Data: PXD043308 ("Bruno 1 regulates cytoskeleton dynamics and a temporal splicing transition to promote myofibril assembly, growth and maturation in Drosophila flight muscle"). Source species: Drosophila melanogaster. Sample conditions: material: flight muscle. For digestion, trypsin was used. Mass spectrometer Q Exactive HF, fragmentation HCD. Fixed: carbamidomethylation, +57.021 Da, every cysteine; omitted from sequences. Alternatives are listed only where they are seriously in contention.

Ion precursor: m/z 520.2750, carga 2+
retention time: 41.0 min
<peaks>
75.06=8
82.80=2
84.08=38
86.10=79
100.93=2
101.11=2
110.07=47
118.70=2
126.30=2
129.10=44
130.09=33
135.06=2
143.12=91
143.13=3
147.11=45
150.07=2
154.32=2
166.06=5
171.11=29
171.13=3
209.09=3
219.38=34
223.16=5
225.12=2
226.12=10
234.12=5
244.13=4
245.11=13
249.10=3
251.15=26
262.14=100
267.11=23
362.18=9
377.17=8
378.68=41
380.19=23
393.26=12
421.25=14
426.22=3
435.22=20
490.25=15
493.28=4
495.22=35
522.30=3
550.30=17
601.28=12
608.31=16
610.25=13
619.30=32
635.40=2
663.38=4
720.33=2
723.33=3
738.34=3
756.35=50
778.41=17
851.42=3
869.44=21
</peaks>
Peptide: GILHELDDK - high
Formula: C45H74N12O16 | Precursor mass error: +0.8 ppm | Matched intensity: 88% | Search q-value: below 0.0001 | Protein: RH03361p (TpnC4, Q8SZM6) | Position in protein: 113-121 | Measured neutral mass: 1038.535 Da | Residues the ladder does not order: G1-I2
Marked peaks: imm. K-NH3 at 84.08; imm. L/I at 86.10; imm. K at 101.11; imm. H at 110.07; y1-H2O at 129.10; y1-NH3 at 130.09; a2 at 143.12; y1 at 147.11; b2 at 171.11; internal LH-CO at 223.16; y2-H2O at 244.13; y2-NH3 at 245.11; internal HE-H2O at 249.10; internal LH at 251.15; y2 at 262.14; internal HE at 267.11; internal LHE-H2O at 362.18; y3 at 377.17; y6++ at 378.68; internal LHE at 380.19; a4 at 393.26; b4 at 421.25; y7-H2O++ at 426.22; y7++ at 435.22; y4 at 490.25; internal ILHE at 493.28; internal HELD at 495.22; a5 at 522.30; b5 at 550.30; y5-H2O at 601.28; y5 at 619.30; b6 at 663.38; y6-H2O at 738.34; y6 at 756.35; b7 at 778.41; y7-H2O at 851.42; y7 at 869.44